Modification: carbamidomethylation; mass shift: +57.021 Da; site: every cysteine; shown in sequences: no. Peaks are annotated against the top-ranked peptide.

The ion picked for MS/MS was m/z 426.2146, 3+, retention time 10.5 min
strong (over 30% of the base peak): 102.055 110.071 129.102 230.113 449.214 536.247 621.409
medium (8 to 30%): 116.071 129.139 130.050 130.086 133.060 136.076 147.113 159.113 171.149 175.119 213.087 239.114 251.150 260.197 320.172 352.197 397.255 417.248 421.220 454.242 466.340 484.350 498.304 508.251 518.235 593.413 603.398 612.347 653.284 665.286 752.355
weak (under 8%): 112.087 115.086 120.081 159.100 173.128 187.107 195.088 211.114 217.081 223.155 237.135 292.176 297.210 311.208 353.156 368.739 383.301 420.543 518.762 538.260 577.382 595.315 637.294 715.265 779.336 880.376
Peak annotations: immonium E = 102.06, immonium H = 110.07, immonium R-NH3 = 112.09, y1-H2O = 129.10, y1-NH3 = 130.09, immonium Y = 136.08, y1 = 147.11, y2 = 260.20, a2 = 292.18, b2 = 320.17, internal THL = 352.20, internal NTH = 353.16, y3 = 397.26, precursor-NH3(3+) = 420.54, a3 = 421.22, b3 = 449.21, y4 = 498.30, a4 = 508.25, b4-H2O = 518.24, b4 = 536.25, y5-NH3 = 595.32, y5 = 612.35, a5 = 637.29, b5 = 665.29, b6 = 779.34, b7 = 880.38
Sequences that fit:
1. RYESENTHLK, probability 99%
Calculated monoisotopic mass: 1275.6208 Da
Mass error: +0.9 ppm
Share of listed intensity explained: 53%
Bond coverage: 8 of 9
Observed mass: 1275.622 Da

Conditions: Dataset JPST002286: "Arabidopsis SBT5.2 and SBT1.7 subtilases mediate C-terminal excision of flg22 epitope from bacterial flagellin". Sample conditions: organism: Arabidopsis thaliana; strain: Columbia; material: leaf apoplastic fluid; genotype: wild type; extract: Lys-C/trypsin digest. The sample was digested using trypsin. Recorded with HCD fragmentation (instrument: Q Exactive).